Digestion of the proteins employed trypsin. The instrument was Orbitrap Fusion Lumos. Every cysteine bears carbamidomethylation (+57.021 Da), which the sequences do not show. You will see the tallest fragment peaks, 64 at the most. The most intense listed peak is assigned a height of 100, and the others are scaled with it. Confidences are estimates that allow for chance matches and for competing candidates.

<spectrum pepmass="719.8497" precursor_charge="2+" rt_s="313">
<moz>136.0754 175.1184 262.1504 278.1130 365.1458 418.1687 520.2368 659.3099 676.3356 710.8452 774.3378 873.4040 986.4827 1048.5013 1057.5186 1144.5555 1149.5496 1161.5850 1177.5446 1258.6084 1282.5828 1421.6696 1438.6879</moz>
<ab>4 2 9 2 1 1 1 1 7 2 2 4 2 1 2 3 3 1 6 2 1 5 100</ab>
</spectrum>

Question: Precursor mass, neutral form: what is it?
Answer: The value is 1437.685 Da, the product of (m/z − 1.00728) and 2.

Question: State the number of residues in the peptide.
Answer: Peptide length = 12 residues.

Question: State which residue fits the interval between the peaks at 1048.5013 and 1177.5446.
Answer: For a gap of 129.0433, the match is glutamate (E), with residue mass 129.0426.

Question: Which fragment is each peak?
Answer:
  175.1184 y1 +R
  262.1504 y2 +S
  520.2368 y4 +EE
  676.3356 y5 +R
  1161.5850 y10
  278.1130 b2 +YN
  365.1458 b3 +S
  1048.5013 b9
  1177.5446 b10 +E
  659.3099 y5-17
  774.3378 y6-17
  873.4040 y7-17
  986.4827 y8-17
  1057.5186 y9-17
  1144.5555 y10-17
  1258.6084 y11-17
  418.1687 b4-18
  1149.5496 a10
  710.8452 prec-18^2+
  1438.6879 prec
  136.0754 imm. Y

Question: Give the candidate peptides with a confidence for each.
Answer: YNSALVDREESR
Confidence in the match: confident, 99%

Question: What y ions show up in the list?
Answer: y1, y2, y4, y5 and y10.

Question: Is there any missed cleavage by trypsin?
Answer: 1, namely after R8.